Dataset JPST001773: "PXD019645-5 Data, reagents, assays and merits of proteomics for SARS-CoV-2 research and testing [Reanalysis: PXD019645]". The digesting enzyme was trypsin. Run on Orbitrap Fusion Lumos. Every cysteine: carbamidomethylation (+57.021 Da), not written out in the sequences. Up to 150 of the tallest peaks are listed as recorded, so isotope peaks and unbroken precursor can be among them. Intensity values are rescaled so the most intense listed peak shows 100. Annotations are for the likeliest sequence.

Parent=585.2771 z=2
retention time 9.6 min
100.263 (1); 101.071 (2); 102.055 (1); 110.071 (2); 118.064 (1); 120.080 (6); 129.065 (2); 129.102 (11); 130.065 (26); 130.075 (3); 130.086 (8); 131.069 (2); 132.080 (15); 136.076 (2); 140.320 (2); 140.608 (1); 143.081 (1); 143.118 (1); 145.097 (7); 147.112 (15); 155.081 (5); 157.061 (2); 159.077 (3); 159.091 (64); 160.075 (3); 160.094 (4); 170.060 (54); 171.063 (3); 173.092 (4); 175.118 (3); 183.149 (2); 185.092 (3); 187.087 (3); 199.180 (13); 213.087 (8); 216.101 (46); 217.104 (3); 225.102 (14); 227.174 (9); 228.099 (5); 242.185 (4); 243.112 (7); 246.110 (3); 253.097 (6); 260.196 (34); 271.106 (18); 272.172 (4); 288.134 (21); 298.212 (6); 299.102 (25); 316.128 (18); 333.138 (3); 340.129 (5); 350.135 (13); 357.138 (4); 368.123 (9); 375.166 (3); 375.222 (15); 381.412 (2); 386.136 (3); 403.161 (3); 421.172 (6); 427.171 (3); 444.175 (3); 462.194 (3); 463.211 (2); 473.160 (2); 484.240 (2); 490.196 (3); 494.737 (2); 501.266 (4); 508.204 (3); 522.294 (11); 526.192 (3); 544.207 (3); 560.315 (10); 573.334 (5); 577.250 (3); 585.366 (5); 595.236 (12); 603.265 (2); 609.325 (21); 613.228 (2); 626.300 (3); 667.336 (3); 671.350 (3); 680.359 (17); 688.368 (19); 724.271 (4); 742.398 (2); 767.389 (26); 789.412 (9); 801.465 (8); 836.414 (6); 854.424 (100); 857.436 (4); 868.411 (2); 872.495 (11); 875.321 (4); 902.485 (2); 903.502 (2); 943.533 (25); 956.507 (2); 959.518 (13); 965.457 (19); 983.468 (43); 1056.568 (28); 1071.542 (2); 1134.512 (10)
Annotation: 102.055: imm. E | 120.080: imm. F | 129.102: y1-18 | 130.086: y1-17 | 147.112: y1 | 159.077: internal SA | 159.091: imm. W | 160.094: imm. W iso1 | 228.099: internal SSA-18 | 242.185: y2-18 | 246.110: internal SSA | 260.196: y2 | 288.134: a2 | 316.128: b2 | 333.138: internal SSAS | 350.135: internal SFD | 375.166: a3 | 375.222: y3 | 403.161: b3 | 421.172: internal ASFD | 490.196: b4 | 522.294: y4 | 609.325: y5 | 680.359: y6 | 767.389: y7 | 836.414: y8-18 | 854.424: y8 | 965.457: y9-18 | 983.468: y9
Ranking: {"WESSASFDLK": 0.99}
Mods: none; Chemical formula: C53H76N12O18; Calculated monoisotopic mass: 1168.5401 Da; Precursor error: -0.3 ppm; Share of listed intensity explained: 47%; Bond coverage: 9 of 9; Observed mass: 1168.540 Da; Order taken from the database: none